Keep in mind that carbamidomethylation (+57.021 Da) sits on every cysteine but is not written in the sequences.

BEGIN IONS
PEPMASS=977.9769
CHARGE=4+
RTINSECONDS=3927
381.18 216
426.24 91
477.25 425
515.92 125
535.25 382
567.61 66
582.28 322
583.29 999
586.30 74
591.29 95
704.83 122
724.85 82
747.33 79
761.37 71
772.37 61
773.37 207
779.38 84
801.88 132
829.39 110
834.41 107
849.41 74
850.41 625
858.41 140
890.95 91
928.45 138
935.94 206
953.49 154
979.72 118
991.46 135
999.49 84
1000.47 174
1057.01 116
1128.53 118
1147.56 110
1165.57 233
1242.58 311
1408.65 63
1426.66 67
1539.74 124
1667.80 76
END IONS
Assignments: no ion series assigned
Suggested sequence: no peptide assigned

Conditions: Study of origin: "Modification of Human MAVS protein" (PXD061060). The specimen is from Homo sapiens. The study maps succination sites on the human MAVS protein. MAVS was expressed in HEK293 cells, immunoprecipitated, gel-purified and digested with trypsin for LC-MS/MS identification of modified residues. The sample: strain: HEK293; material: immunoprecipitated MAVS protein gel band; genotype: MAVS overexpression (plasmid transfection); time: 24 h after transfection; extract: MAVS immunoprecipitation, in-gel trypsin digest. Proteins were digested with trypsin. How were the spectra acquired? On Orbitrap Exploris 480, using HCD.